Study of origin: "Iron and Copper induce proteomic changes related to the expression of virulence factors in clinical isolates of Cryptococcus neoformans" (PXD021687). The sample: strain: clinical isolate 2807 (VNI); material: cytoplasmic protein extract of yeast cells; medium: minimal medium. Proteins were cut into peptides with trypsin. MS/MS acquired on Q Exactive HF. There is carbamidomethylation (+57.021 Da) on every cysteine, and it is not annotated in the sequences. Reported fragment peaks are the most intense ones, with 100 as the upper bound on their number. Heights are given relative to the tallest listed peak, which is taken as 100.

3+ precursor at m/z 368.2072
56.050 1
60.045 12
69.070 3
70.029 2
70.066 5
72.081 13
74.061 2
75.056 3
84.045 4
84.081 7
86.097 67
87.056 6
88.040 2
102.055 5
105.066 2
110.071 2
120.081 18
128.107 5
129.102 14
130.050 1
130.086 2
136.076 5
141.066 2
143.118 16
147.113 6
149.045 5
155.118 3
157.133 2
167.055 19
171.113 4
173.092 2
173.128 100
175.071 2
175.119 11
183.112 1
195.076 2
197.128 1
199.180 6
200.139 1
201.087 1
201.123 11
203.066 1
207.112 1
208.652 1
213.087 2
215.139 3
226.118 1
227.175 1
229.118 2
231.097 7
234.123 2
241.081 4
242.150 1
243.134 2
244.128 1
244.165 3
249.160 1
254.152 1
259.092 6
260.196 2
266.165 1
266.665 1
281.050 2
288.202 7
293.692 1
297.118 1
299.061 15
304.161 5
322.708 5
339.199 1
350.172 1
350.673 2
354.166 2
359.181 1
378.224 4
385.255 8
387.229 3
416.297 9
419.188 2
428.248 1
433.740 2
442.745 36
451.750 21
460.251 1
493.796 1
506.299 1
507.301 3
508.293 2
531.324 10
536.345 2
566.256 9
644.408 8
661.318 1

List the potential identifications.
SIEELDKIR (near certain, 99%)

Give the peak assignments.
m/z 60.045: a1
m/z 84.045: immonium E-H2O
m/z 84.081: immonium K-NH3
m/z 86.097: immonium L/I
m/z 88.040: immonium D
m/z 102.055: immonium E
m/z 173.128: a2
m/z 175.119: y1
m/z 183.112: b2-H2O
m/z 200.139: y3-NH3++
m/z 201.123: b2
m/z 208.652: y3++
m/z 215.139: int. IE-CO
m/z 229.118: int. LD
m/z 231.097: int. EE-CO
m/z 241.081: int. EE-H2O
m/z 243.134: int. IE
m/z 244.128: int. DK
m/z 259.092: int. EE
m/z 266.165: y4++
m/z 288.202: y2
m/z 322.708: y5++
m/z 339.199: y8+++
m/z 378.224: y6-H2O++
m/z 387.229: y6++
m/z 416.297: y3
m/z 442.745: y7-H2O++
m/z 451.750: y7++
m/z 508.293: y8++
m/z 531.324: y4
m/z 644.408: y5